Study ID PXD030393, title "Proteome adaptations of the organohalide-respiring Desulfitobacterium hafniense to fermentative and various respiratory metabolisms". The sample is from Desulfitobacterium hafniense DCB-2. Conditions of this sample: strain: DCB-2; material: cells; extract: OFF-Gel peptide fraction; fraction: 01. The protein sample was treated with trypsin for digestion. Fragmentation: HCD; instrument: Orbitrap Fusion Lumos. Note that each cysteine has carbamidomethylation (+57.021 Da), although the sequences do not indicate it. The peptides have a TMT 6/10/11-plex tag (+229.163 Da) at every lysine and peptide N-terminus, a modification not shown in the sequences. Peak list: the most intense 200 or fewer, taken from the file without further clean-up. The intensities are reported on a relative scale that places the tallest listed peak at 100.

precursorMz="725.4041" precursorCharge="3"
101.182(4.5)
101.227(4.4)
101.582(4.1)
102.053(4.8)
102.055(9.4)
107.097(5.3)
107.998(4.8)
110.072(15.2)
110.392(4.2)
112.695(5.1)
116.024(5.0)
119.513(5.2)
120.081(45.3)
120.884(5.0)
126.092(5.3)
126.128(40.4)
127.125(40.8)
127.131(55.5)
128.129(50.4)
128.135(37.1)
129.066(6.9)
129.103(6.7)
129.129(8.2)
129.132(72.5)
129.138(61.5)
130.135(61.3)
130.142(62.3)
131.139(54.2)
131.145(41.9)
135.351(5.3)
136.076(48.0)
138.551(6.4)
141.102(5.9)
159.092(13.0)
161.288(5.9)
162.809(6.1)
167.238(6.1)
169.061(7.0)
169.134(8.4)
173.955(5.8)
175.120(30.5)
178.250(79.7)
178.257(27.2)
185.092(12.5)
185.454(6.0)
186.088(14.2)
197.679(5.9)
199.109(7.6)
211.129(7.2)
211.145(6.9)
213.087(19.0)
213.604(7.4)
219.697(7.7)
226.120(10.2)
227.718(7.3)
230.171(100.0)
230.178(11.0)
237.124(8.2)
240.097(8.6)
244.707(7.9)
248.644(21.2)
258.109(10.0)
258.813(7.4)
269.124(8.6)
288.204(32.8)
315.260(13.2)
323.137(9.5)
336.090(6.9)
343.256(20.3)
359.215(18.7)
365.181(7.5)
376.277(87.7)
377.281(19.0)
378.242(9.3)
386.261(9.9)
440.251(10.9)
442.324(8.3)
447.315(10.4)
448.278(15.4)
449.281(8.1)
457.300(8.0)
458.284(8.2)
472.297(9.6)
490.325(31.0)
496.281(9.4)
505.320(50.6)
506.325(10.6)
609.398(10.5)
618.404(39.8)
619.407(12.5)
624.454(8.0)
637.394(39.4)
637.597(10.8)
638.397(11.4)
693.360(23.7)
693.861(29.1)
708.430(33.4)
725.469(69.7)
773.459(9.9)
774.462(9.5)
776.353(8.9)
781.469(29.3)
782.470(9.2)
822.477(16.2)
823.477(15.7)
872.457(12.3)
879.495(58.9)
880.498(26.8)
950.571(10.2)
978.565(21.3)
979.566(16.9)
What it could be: {"LFFANGVGQETYLEK": 0.99}
Elemental formula: C96[13C]8H158N20[15N]2O28; Calculated mass: 2173.1825 Da; Mass error: +3.7 ppm; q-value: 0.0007; Taxon: Desulfitobacterium hafniense
Explained peaks:
102.055,immonium E
120.081,immonium F
126.128,reporter ion
127.125,reporter ion
127.131,reporter ion
128.129,reporter ion
128.135,reporter ion
129.129,reporter ion
129.132,reporter ion
129.138,reporter ion
130.135,reporter ion
130.142,reporter ion
131.139,reporter ion
131.145,reporter ion
136.076,immonium Y
230.171,cleaved tag
315.260,a1
343.256,b1
376.277,y1
377.281,y1 M+1
490.325,b2
505.320,y2
506.325,y2 M+1
609.398,a3
618.404,y3
619.407,y3 M+1
637.394,b3
638.397,b3 M+1
708.430,b4
781.469,y4
782.470,y4 M+1
822.477,b5
823.477,b5 M+1
879.495,b6
880.498,b6 M+1
950.571,a7
978.565,b7
979.566,b7 M+1